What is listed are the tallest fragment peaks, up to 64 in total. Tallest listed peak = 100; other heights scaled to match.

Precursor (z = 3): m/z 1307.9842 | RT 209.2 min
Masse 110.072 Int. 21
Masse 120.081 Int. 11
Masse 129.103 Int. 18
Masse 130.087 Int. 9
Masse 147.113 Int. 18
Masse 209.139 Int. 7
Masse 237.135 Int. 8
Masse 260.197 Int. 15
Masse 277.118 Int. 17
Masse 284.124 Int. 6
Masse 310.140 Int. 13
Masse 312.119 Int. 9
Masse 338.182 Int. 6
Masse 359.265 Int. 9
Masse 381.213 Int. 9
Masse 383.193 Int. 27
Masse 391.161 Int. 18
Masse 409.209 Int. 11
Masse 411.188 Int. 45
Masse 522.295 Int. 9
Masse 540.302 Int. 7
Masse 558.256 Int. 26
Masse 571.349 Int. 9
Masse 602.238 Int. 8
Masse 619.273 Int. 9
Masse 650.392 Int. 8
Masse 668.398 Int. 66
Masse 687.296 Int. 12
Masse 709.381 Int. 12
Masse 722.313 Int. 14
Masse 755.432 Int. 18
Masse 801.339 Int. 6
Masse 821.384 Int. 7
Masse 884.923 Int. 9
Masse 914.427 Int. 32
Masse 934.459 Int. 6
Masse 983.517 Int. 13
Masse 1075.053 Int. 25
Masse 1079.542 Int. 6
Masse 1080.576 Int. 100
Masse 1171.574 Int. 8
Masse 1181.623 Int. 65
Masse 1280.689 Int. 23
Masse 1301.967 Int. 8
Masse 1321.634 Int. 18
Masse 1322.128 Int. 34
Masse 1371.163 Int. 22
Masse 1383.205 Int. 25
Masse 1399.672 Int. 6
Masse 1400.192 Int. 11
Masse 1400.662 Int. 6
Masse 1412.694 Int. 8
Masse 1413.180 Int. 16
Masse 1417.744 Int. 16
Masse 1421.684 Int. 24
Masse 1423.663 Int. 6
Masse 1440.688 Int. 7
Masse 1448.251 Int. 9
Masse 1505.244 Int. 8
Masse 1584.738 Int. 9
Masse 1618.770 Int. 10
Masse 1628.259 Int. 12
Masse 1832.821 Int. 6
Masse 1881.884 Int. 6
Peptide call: (pyro)-QEAVFENLDKPGETQVISYEMLHVTPPMSPPDVLK
How sure: near certain, 99%
Alternatives: none found
Chemical formula: C176H273N41O56S2
Calculated monoisotopic mass: 3920.9216 Da
Mass error: +2.3 ppm
Intensity explained: 82%
Protein: Sulfide:quinone oxidoreductase, mitochondrial (SQOR, Q9Y6N5)
Residues: 271-305
Neutral mass: 3920.931 Da
Order taken from the database: Q1-A3, D9-K10, P11-V16, I17-L22, P27-M28, P31-D32
Peaks accounted for: imm(H) 110.072, imm(F) 120.081, y1-H2O 129.103, y1-NH3 130.087, y1 147.113, int HV-CO 209.139, int HV 237.135, y2 260.197, int FE 277.118, a3 284.124, int PPD 310.140, b3 312.119, int HVT 338.182, y3 359.265, a4 383.193, int FEN 391.161, int PPDV 409.209, b4 411.188, int PPDVL 522.295, b5 558.256, y5 571.349, y6-H2O 650.392, y6 668.398, b6 687.296, y13^2 709.381, y7 755.432, b7 801.339, b16^2 884.923, b8 914.427, y9 983.517, y10 1080.576, y11 1181.623, y12 1280.689, precursor-H2O^3 1301.967, b23^2 1321.634, b23^2 isotope 1322.128, b24^2 1371.163, y25^2 1383.205, b25-NH3^2 1413.180, y13 1417.744, b25^2 1421.684, b29-H2O^2 1618.770

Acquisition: Biological source: Homo sapiens. Sample conditions: method: Q Exactive, LC-MS/MS. The sample was digested using trypsin. Fragment ions were generated by HCD.